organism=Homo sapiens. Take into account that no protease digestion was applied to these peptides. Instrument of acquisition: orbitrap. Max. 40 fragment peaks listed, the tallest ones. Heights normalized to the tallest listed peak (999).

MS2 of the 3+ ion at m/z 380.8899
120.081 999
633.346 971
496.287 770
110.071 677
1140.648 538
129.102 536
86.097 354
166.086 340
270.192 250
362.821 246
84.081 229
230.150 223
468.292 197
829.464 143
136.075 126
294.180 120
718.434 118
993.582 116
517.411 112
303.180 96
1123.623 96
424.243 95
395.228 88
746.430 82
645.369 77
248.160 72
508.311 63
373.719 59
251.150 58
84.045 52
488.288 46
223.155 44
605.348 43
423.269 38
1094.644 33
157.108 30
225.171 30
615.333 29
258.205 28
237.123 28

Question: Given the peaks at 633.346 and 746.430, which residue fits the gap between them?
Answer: gap=113.084; residue=leucine or isoleucine (L/I); residue mass=113.084

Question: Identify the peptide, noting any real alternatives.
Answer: RLPEHITKF (0.99)

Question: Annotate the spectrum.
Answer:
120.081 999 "imm F"
633.346 971 "b5"
496.287 770 "b4"
110.071 677 "imm H"
1140.648 538 "precursor"
129.102 536 "n/a"
86.097 354 "imm L/I"
166.086 340 "y1"
270.192 250 "b2"
362.821 246 "n/a"
84.081 229 "imm K-NH3"
230.150 223 "internal-TK"
468.292 197 "a4"
829.464 143 "b7-H2O"
136.075 126 "n/a"
294.180 120 "y2"
718.434 118 "a6"
993.582 116 "n/a"
517.411 112 "n/a"
303.180 96 "n/a"
1123.623 96 "n/a"
424.243 95 "b7^2+"
395.228 88 "y3"
746.430 82 "b6"
645.369 77 "y5"
248.160 72 "n/a"
508.311 63 "y4"
373.719 59 "b6^2+"
251.150 58 "internal-HI"
84.045 52 "imm E-H2O"
488.288 46 "b8^2+"
223.155 44 "internal-HI-CO"
605.348 43 "a5"
423.269 38 "n/a"
1094.644 33 "n/a"
157.108 30 "n/a"
225.171 30 "n/a"
615.333 29 "b5-H2O"
258.205 28 "n/a"
237.123 28 "n/a"

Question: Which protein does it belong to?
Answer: Serine/threonine-protein kinase D1 (PRKD1, Q15139), residues 677 to 685.

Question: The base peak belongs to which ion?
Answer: The peak at m/z 120.081 is the ion imm F, which here means the immonium ion of phenylalanine.